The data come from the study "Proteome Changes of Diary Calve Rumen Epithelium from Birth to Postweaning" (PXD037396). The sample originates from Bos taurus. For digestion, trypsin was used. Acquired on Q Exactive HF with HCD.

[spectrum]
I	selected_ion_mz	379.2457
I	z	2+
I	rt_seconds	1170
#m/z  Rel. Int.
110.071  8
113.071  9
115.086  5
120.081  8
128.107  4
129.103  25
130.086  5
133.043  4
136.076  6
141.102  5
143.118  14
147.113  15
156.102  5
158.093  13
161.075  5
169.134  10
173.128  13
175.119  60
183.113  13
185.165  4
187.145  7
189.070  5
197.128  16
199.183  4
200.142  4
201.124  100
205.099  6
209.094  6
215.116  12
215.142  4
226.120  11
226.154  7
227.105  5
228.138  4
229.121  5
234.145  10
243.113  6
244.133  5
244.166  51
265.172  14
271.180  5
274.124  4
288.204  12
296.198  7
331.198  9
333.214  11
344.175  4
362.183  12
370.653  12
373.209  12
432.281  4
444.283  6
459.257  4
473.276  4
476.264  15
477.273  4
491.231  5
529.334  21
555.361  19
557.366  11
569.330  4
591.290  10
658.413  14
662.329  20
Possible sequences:
- VTILSPK (0.99)
Molecular formula: C35H64N8O10; Theoretical neutral mass: 756.4745 Da; Mass error: +3.0 ppm; Matched intensity: 37%; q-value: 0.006; From protein: Kallikrein related peptidase 10 (KLK10, F6PXZ2); Residues: 204-210
Assigned peaks: y1-18 = 129.103, y1-17 = 130.086, y1 = 147.113, a2 = 173.128, b2-18 = 183.113, b2 = 201.124, y2-18 = 226.154, y2 = 244.166, b3-18 = 296.198, y3 = 331.198, y4 = 444.283, y5 = 557.366, y6 = 658.413